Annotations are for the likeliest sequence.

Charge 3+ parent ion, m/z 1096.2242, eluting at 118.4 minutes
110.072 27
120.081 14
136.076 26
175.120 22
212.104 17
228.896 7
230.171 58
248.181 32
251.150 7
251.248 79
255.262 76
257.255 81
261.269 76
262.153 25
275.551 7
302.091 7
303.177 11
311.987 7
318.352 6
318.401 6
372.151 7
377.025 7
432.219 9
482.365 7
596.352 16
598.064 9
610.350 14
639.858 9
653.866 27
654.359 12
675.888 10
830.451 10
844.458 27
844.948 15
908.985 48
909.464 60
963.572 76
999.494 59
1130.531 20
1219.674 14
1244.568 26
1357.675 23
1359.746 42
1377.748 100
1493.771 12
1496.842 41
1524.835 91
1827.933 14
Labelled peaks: 175.120: y1; 303.177: y2; 432.219: y3; 999.494: y8; 1130.531: y9; 1244.568: y10; 1357.675: y11; 963.572: b4; 1219.674: b6; 610.350: b6^2; 653.866: b7^2; 1377.748: b8; 1524.835: b9; 844.458: b10^2; 908.985: b11^2; 1359.746: b8-18; 1496.842: a9; 212.104: internal-PN; 372.151: internal-DQQ; 120.081: Imm-F; 136.076: Imm-Y; 230.171: cleaved tag
Potential peptides:
1) [+229.1629]-FNK[+229.1629]DQQSAFYEILNMPNLNEEQR, probability 99%
Mods: a TMT 6/10/11-plex tag on the N-terminus and a TMT 6/10/11-plex tag on K3 | Chemical formula: C139[13C]8H226N36[15N]2O45S | Calculated mass: 3285.6494 Da | Precursor mass error: +0.4 ppm | Matched intensity: 55% | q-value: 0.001 | Protein: Immunoglobulin G-binding protein A (spa, P38507) | Protein positions: 100-122 | Measured neutral mass: 3285.651 Da | Residues the ladder does not order: F1-D4, P16-E20

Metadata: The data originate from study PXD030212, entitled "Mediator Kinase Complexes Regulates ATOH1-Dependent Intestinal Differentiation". Sample origin: Mus musculus. Sample conditions: material: small intestinal organoids. Digestion enzyme: trypsin. What were the spectra measured on? Orbitrap Exploris 480.